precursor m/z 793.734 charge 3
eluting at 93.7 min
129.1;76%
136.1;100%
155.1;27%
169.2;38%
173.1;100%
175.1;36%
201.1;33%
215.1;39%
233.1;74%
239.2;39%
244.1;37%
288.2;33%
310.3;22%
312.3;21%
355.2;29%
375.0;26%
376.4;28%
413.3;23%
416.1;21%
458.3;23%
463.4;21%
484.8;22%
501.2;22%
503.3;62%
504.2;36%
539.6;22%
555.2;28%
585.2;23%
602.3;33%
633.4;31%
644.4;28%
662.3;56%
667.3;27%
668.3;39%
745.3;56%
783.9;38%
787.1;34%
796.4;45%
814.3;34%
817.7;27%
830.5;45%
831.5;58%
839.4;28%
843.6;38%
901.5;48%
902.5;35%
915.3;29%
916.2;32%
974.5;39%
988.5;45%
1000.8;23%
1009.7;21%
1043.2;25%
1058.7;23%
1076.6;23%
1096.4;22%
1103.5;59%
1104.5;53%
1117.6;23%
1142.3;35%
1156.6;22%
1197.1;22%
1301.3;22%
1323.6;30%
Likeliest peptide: M[Oxidation]LPTIIADNAGYDSADLVSQLR
Estimated confidence: 99%
Calculated mass: 2378.1788 Da
Neutral mass: 2378.180 Da
Order taken from the database: M1-A10, G11-Y12, D16-L17, S19-Q20
Peaks accounted for: 175.1 (y1), 288.2 (y2), 503.3 (y4), 602.3 (y5), 830.5 (y7), 901.5 (y8), 988.5 (y9), 1103.5 (y10), 1323.6 (y12), 662.3 (y12^2+), 667.3 (b6-H2O), 233.1 (a2), 136.1 (immonium Y), 902.5 (y8 13C)

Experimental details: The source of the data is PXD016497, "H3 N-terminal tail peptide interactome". Source species: Xenopus laevis. Sample details: material: egg extract; extract: biotinylated H3.3 N-terminal tail peptide pull-down, streptavidin beads. Digestion: trypsin. Mass spectrometer Orbitrap Fusion, fragmentation HCD. The fragment scans are low resolution (about ±0.5 m/z).